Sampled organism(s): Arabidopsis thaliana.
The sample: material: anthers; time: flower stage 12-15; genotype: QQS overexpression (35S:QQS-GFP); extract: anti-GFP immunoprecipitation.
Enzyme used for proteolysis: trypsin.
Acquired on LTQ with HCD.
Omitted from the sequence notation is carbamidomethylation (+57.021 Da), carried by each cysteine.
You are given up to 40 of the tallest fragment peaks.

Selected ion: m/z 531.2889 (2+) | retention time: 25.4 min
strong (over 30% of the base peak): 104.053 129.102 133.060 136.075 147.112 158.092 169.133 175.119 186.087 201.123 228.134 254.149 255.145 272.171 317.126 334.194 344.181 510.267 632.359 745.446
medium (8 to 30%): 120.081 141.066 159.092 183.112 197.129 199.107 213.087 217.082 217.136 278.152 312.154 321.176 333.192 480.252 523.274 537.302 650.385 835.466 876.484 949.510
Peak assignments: y1 = 147.112, y3 = 321.176, y6 = 632.359, y7 = 745.446, y8 = 876.484, b2 = 186.087, b3 = 317.126, y1-H2O = 129.102, a2 = 158.092, immonium M = 104.053
Candidate sequences:
1. NAMLPTISSK (confidence 99%)
Monoisotopic mass: 1060.5587 Da | Precursor mass error: +4.3 ppm | Explained intensity: 36% | Cleavages seen: 5 of 9 | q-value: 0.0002
Probably mixed in: INNALFATAK/2 at m/z 531.80, with b2 = 228.134, y5 = 537.302, y6 = 650.385, y8 = 835.466, y9 = 949.510